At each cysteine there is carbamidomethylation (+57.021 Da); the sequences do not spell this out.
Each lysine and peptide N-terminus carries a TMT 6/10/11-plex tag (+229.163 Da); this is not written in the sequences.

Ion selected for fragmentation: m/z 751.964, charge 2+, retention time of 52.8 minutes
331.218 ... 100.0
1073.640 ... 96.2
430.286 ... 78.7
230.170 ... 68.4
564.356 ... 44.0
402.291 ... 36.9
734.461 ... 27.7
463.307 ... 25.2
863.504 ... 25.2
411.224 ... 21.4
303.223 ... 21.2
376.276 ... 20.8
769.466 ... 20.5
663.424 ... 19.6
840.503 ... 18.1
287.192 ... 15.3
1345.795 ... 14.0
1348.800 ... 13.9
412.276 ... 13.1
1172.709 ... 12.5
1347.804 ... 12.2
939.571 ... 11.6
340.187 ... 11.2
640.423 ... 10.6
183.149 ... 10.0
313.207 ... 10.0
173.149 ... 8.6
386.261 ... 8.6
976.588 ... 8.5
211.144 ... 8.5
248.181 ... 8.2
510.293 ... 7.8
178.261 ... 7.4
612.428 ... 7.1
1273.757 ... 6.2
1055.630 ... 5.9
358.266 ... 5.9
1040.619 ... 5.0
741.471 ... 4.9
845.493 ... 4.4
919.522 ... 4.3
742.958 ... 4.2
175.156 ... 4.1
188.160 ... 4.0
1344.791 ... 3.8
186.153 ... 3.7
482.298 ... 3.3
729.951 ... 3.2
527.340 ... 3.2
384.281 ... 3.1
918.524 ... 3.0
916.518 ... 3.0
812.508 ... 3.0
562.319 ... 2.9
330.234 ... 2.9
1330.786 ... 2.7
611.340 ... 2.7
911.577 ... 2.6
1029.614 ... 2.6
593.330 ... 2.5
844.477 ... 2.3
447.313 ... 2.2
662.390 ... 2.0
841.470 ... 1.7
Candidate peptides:
* TVPIEAVTSK (confidence 0.99)
Mods: only the fixed ones
Calculated monoisotopic mass: 1501.9121 Da
Matched intensity: 83%
Taxon: Cricetulus griseus
Measured neutral mass: 1501.913 Da
Identified fragments:
- b1, 331.218
- y8, 1073.640
- b2, 430.286
- cleaved tag, 230.170
- y3, 564.356
- a2, 402.291
- y5, 734.461
- y2, 463.307
- y6, 863.504
- internal PIEA, 411.224
- a1, 303.223
- y1, 376.276
- b5, 769.466
- y4, 663.424
- b6, 840.503
- b2-18, 412.276
- y9, 1172.709
- b7, 939.571
- internal PIE, 340.187
- b4, 640.423
- internal PI-28, 183.149
- y7, 976.588
- internal PI, 211.144
- internal PIEAV, 510.293
- a4, 612.428
- y8-18, 1055.630
- y1-18, 358.266
- b8, 1040.619
- a5, 741.471
- y6-18, 845.493
- prec-18^2, 742.958
- b3, 527.340
- a6, 812.508
- internal PIEAVT, 611.340
- a7, 911.577

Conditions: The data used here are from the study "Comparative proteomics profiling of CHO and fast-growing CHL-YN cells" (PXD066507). The origin of the sample is Cricetulus griseus. The peptides come from proteins digested with trypsin. The peptide ions were fragmented by HCD; the mass spectrometer was Orbitrap Fusion Lumos.